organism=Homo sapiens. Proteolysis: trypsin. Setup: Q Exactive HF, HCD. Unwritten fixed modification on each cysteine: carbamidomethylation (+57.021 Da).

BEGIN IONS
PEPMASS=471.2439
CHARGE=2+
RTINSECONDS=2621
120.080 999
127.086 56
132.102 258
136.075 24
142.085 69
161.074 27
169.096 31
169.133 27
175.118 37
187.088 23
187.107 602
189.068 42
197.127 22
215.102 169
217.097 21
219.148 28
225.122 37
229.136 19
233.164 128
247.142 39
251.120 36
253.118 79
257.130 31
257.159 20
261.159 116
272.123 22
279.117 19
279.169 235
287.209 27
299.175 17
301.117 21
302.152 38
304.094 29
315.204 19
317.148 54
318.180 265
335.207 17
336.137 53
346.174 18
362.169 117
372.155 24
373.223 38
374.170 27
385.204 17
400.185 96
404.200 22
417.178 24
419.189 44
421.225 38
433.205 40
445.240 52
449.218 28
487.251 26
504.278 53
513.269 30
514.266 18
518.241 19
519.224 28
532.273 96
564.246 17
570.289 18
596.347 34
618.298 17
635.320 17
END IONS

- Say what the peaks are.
  132.10: y1 +L
279.17: y2 +F
215.10: b2 +DV
362.17: b3 +F
532.27: b5 +LG
261.16: y2-H2O
449.22: y4-H2O
514.27: b5-H2O
187.11: a2
504.28: a5
161.07: int GM-CO
189.07: int GM
219.15: int VF-CO
247.14: int VF
251.12: int MF-CO
279.12: int MF
302.15: int LGM
318.18: int FLG
336.14: int GMF
120.08: F immonium

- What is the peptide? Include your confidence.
  DVFLGMFL (prob. 0.95)

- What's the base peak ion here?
  m/z: 120.080 | Ion: F immonium | Description: the immonium ion of phenylalanine

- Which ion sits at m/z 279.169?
  Ion y2 is the peak at m/z 279.169: the last 2 residues (FL), charge 1+.